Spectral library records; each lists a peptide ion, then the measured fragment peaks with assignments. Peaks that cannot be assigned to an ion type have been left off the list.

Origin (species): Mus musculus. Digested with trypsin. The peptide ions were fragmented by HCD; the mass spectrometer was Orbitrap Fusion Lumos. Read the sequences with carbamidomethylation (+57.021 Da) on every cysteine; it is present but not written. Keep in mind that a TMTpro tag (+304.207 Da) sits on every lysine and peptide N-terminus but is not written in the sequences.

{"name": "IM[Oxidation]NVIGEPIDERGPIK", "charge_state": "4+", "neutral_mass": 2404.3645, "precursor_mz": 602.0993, "mz": [262.086, 305.214, 335.217, 390.304, 418.299, 437.793, 443.601, 451.320, 501.336, 502.315, 559.828, 564.404, 565.334, 615.380, 616.372, 651.380, 656.389, 664.897, 679.378, 714.447, 718.480, 729.420, 750.451, 757.929, 778.447, 814.472], "RelativeIntensity": [4, 8, 19, 9, 58, 7, 12, 19, 5, 45, 19, 13, 51, 14, 14, 6, 4, 86, 87, 6, 10, 8, 9, 100, 41, 62], "ion": ["int M[Oxidation]N", "tag ion", "y6 3+", "a1", "b1", "y5 2+", "y9 3+", "y1", "b2-CH4SO", "y6 2+", "y7 2+", "y2", "b2", "b3-CH4SO", "y8 2+", "a3", "y9-NH3 2+", "y9 2+", "b3", "b4-CH4SO", "y4", "y10 2+", "a4", "y11 2+", "b4", "y12 2+"]}
Confidence: 99%

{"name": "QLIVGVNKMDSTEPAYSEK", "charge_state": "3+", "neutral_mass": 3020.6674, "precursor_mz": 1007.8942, "mz": [305.214, 405.280, 433.273, 451.319, 518.361, 546.357, 631.446, 659.442, 667.394, 758.510, 815.527, 830.457, 854.014, 914.598, 998.550, 1315.677], "RelativeIntensity": [49, 14, 100, 54, 10, 81, 26, 75, 52, 36, 19, 36, 18, 15, 77, 12], "ion": ["tag ion", "a1", "b1", "y1", "a2", "b2", "a3", "b3", "y3", "b4", "b5", "y4", "b10 2+", "b6", "y6", "y9"]}
Confidence: 99%